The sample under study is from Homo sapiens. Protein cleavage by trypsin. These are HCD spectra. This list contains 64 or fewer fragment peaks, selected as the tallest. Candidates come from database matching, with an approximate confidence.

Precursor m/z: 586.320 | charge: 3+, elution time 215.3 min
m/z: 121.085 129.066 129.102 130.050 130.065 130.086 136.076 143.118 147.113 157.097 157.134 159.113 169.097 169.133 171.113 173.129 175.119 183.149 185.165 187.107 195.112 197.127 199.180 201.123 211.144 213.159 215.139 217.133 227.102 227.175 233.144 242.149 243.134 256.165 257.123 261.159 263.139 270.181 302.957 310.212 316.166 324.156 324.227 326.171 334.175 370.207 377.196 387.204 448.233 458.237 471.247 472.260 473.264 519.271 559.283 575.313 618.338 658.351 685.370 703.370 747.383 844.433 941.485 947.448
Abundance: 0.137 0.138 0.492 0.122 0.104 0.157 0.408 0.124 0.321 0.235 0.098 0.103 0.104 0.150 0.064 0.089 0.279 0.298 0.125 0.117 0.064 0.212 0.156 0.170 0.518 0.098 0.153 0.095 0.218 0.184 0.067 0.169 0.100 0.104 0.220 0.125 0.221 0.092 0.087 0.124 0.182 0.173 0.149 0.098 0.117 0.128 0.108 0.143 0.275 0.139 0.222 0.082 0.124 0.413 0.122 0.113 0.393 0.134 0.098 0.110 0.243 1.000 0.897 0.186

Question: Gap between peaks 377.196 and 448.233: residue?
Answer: The gap amounts to 71.037; the matching residue is alanine (A) at residue mass 71.037.

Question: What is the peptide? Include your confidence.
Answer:
1) VSFLGAQLPPEVAAMAR 99%

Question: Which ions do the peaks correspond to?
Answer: 159.113 = a2, 169.097 = b2-H2O, 175.119 = y1, 187.107 = b2, 242.149 = internal LGA, 257.123 = internal GAQ, 316.166 = b3-H2O, 324.156 = internal PPE, 326.171 = internal PEV, 334.175 = b3, 370.207 = internal LGAQ, 377.196 = y3, 448.233 = y4, 471.247 = y9 2+, 519.271 = y5, 575.313 = b6, 618.338 = y6, 685.370 = b7-H2O, 703.370 = b7, 747.383 = y7, 844.433 = y8, 941.485 = y9